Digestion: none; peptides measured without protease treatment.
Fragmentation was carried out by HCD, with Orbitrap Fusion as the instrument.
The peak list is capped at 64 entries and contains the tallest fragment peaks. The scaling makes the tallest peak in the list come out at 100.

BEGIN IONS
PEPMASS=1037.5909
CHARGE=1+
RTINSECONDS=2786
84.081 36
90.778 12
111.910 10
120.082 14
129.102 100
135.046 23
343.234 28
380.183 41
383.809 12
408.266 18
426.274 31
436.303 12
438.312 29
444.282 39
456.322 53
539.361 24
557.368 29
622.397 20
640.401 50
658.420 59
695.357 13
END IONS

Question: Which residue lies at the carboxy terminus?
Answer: Y (tyrosine).

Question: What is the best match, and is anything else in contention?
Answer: TLKLTTPTY (high, 98%)

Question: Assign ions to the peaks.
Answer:
- K-NH3 immonium, 84.081
- b3, 343.234
- y3, 380.183
- b4-H2O, 438.312
- internal KLTT, 444.282
- b4, 456.322
- b5-H2O, 539.361
- b5, 557.368
- b6-H2O, 640.401
- b6, 658.420
- y6, 695.357

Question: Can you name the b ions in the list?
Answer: b3, b4, b5 and b6.